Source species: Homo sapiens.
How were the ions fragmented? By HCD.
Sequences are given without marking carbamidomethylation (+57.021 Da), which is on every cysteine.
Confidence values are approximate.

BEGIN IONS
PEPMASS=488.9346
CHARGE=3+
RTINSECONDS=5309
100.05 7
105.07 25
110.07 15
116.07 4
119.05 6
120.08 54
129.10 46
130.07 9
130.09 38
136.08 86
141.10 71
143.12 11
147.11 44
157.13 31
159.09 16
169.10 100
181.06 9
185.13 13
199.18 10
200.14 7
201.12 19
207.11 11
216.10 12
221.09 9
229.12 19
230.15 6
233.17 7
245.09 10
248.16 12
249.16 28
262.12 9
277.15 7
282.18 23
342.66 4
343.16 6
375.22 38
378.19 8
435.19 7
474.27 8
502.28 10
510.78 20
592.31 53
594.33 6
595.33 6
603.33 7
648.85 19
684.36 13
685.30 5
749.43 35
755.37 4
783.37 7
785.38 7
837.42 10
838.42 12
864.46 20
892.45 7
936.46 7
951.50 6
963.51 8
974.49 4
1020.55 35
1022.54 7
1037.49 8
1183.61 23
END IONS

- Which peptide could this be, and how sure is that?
  PAIYGVDTRMLTK
Match confidence: 99%
Other contenders: -

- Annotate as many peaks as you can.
  169.10: b2; 136.08: Imm-Y; 141.10: a2; 592.31: y10²⁺; 129.10: y1-H2O; 147.11: y1; 130.09: y1-NH3; 375.22: y6²⁺; 1020.55: y9; 749.43: y6; 157.13: internal AI-CO; 249.16: internal IY-CO; 1183.61: y10; 282.18: b3; 510.78: y9²⁺; 864.46: y7; 648.85: y11²⁺; 684.36: y12²⁺; 185.13: internal AI; 248.16: y2; 221.09: internal YG; 474.27: y4-H2O; 435.19: internal YGVD; 277.15: internal IY; 230.15: y2-H2O; 116.07: y2-NH3²⁺

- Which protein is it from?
  Carbamoyl-phosphate synthase [ammonia], mitochondrial (CPS1, P31327), residues 159 to 171.